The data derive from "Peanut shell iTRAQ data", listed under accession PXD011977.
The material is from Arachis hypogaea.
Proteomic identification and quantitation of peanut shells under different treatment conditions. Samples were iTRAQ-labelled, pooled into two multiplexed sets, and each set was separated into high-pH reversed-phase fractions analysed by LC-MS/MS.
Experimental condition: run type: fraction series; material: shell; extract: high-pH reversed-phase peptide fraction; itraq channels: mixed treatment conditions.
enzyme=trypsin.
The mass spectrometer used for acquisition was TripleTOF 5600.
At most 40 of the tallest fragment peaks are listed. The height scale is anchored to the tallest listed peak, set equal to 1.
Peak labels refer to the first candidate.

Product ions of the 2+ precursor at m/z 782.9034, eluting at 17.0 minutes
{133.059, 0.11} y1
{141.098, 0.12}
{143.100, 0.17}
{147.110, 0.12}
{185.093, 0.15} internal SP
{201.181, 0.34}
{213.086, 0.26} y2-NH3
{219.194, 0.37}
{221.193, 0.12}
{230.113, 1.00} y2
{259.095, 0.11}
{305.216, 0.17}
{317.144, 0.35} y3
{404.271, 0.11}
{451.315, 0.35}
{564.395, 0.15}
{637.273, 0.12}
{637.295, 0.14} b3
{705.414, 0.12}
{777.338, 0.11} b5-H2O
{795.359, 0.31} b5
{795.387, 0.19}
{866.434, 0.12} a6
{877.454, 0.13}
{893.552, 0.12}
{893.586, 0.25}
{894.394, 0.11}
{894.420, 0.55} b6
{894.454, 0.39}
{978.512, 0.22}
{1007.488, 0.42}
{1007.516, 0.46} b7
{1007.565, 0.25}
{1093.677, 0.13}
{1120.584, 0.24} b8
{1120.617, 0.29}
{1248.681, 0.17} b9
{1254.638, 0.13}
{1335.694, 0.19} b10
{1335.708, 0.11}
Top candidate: [iTRAQ8plex]-GC[Carbamidomethyl]DASVLIQSPN
Certainty: 99%
Modified residues: an iTRAQ 8-plex tag on the N-terminus and carbamidomethylation on C2
Molecular formula: C58[13C]7H109N18[15N]O23S
Calculated mass: 1563.7870 Da
Share of listed intensity explained: 45%
Bond coverage: 8 of 11
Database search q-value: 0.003
Precursor neutral mass: 1563.792 Da